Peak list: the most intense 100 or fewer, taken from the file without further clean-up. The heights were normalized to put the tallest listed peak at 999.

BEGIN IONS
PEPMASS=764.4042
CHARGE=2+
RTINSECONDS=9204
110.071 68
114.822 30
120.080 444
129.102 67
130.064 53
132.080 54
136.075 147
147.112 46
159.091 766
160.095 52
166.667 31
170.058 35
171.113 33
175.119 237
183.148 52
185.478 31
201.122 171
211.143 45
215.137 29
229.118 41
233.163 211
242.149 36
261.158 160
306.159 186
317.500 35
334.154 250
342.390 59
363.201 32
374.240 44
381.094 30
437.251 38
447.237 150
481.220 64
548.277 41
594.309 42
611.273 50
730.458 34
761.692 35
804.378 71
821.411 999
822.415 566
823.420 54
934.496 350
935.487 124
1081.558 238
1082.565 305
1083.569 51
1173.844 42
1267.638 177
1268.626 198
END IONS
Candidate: LFWFLPIFSSDR
Match confidence: near certain
Could also be: none close
PTMs: none
Monoisotopic mass: 1526.7922 Da
Backbone bonds with an ion: 6 of 11
Residues the ladder does not order: L1-F2, P6-I7, F8-D11
Identified fragments:
  175.119 y(1) +R
  611.273 y(5)
  821.411 y(7) +PI
  934.496 y(8) +L
  1081.558 y(9) +F
  1267.638 y(10) +W
  261.158 b(2) +LF
  447.237 b(3) +W
  594.309 b(4) +F
  804.378 y(7)-NH3
  233.163 a(2)
  183.148 internal-LP-CO
  211.143 internal-LP
  306.159 internal-FW-CO
  334.154 internal-FW
  481.220 internal-FWF
  120.080 immonium F
  159.091 immonium W
  160.095 immonium W M+1
  822.415 y(7) M+1
  823.420 y(7) M+2
  1082.565 y(9) M+1
  1083.569 y(9) M+2

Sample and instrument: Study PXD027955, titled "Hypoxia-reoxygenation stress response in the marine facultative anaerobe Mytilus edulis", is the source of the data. Source organism: Mytilus edulis. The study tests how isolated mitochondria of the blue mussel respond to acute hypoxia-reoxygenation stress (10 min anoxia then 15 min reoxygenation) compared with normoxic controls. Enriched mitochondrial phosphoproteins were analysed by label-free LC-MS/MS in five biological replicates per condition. Experimental condition: material: digestive gland mitochondria; extract: phosphoprotein enrichment; treatment: hypoxia-reoxygenation (10 min anoxia, 15 min reoxygenation). Peptides were produced with trypsin as the protease. The instrument used was Q Exactive.